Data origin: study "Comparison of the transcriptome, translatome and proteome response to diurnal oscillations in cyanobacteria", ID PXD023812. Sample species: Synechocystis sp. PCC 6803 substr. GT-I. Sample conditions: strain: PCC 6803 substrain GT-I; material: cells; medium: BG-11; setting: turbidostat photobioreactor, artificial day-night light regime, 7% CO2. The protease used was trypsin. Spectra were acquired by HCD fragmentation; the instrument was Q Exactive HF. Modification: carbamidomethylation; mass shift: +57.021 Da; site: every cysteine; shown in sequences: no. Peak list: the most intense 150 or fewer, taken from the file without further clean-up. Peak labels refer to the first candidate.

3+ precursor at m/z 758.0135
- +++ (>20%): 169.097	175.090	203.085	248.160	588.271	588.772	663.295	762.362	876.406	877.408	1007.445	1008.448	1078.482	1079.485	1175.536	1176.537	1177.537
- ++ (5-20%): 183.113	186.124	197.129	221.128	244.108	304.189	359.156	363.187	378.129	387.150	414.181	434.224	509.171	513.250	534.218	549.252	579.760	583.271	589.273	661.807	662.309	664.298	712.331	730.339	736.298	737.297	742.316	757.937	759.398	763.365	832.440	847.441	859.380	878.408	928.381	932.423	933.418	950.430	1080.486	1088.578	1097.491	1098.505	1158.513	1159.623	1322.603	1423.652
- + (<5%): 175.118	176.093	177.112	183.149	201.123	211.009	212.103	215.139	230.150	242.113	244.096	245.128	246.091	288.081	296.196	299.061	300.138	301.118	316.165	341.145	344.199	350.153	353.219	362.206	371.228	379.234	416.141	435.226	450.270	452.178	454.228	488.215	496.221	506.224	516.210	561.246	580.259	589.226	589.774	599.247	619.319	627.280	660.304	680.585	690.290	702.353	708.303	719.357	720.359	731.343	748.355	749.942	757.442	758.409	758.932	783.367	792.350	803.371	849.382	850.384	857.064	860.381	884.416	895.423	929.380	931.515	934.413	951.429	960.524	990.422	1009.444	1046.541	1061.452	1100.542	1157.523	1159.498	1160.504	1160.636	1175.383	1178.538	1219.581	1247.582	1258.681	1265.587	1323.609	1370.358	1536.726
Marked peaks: y11 (1175.536) | y11^2 (588.271) | y11 iso1 (1176.537) | y8 (876.406) | y6 (663.295) | y9 (1007.445) | a2 (175.090) | y10 (1078.482) | y2 (248.160) | internal PA (169.097) | y8 iso1 (877.408) | b2 (203.085) | y11^2 iso1 (588.772) | y7 (762.362) | y11 iso2 (1177.537) | y9 iso1 (1008.448) | y10 iso1 (1079.485) | y4 (434.224) | b7 (736.298) | internal PAMN (414.181) | b9-18 (932.423) | y6 iso1 (664.298) | internal FN(+0.98)D (378.129) | y11-17 (1158.513) | y12^2 (661.807) | y5 (549.252) | y12 (1322.603) | y7 iso1 (763.365) | y8 iso2 (878.408) | internal PAMNV (513.250) | internal LT-18 (197.129) | y11-17^2 (579.760) | y11^2 iso2 (589.273) | b9 (950.430) | internal N(+0.98)DGV (387.150) | y10 iso2 (1080.486) | y3 (363.187) | y12^2 iso1 (662.309) | y13^2 (712.331) | b10 (1097.491) | b7 iso1 (737.297) | internal MFN(+0.98)D (509.171) | y8-17 (859.380) | y13 (1423.652) | y17-18^2 (895.423) | y12 iso1 (1323.609) | y11-18 (1157.523) | internal NDAD (416.141) | internal FPA (316.165) | y14 (1536.726) | y9 iso2 (1009.444) | internal FP (245.128) | b9 iso1 (951.429) | y11 iso3 (1178.538) | y10-17 (1061.452) | a7 (708.303) | b12 (1265.587) | b8 (849.382) | internal PAM (300.138) | b3 (350.153) | internal N(+0.98)DG (288.081) | internal MN (246.091) | internal LT (215.139) | y4 iso1 (435.226) | y9-17 (990.422) | internal LTF-18 (344.199) | y11^2 iso3 (589.774) | y8-17 iso1 (860.381) | y2-18 (230.150) | b12-18 (1247.582) | y11-17^2 iso1 (580.259) | internal GVLT (371.228) | a2 iso1 (176.093) | internal LTF (362.206)
Potential peptides:
1. AMFN(+0.98)DGVLTFPAMNVNDADTK (95%)
Calculated mass: 2271.0188 Da
Share of listed intensity explained: 76%
Cleavages seen: 15 of 20
Order taken from the database: A1-M2, N4-V7, T20-K21